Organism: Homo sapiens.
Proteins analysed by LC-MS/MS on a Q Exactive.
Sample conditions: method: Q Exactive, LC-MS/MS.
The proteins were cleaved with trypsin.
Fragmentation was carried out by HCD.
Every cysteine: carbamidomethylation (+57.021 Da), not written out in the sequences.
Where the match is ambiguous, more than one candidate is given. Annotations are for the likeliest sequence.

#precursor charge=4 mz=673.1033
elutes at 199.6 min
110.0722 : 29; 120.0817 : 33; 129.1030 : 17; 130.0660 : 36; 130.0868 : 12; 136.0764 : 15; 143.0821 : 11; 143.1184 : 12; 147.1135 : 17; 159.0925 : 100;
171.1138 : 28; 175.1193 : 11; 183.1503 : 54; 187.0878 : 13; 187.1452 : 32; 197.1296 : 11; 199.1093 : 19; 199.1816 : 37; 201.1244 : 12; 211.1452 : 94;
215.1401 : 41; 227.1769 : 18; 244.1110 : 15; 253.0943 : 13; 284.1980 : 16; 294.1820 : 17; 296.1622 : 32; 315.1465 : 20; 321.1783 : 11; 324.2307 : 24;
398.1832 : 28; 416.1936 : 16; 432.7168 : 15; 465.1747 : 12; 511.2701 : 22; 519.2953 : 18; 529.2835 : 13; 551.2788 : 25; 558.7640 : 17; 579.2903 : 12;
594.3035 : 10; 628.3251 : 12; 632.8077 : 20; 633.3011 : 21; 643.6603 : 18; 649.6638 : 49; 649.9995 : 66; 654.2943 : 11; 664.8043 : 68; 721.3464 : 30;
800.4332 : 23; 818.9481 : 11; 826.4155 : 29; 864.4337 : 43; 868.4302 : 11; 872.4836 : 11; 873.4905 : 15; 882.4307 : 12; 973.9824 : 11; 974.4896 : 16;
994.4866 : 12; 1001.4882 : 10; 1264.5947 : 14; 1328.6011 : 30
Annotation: imm. W at 159.0925 | int PI at 211.1452 | y11++ at 664.8043 | y17+++ iso1 at 649.9995 | int PI-CO at 183.1503 | y17+++ at 649.6638 | y7 at 864.4337 | int TI at 215.1401 | int II-CO at 199.1816 | int TPP at 296.1622 | int TI-CO at 187.1452 | y11 at 1328.6011 | y12++ at 721.3464 | imm. H at 110.0722 | y14++ at 826.4155 | b4-H2O at 398.1832 | int TP-CO at 171.1138 | y14+++ at 551.2788 | int PII at 324.2307 | y7-CH4SO at 800.4332 | b5-H2O at 511.2701 | b3 at 315.1465 | y11-CH4SO++ at 632.8077 | int TP at 199.1093 | int II at 227.1769 | y9++ at 558.7640 | y1-H2O at 129.1030 | y1 at 147.1135 | b4 at 416.1936 | y7++ at 432.7168 | int GW at 244.1110 | y11-CH4SO at 1264.5947 | int DH at 253.0943 | b5 at 529.2835 | int PDDH at 465.1747 | y1-NH3 at 130.0868 | int TI-H2O at 197.1296 | y15-NH3++ at 868.4302 | y5 at 654.2943 | y3 at 321.1783 | y8 at 1001.4882
Peptide call: AGWTIITPPTPIIPDDHPLWM(+15.99)SSK (confidence 99%)
Modifications: oxidation on M21
Calculated mass: 2688.3622 Da
Source protein: Glycine amidinotransferase, mitochondrial (GATM, P50440)
Location: 333-356
Taxon: Homo sapiens
Observed mass: 2688.384 Da
Order not shown by the fragments: A1-W3, I6-T7, P8-T10, P11-I12, P14-D15, P18-L19, W20-M21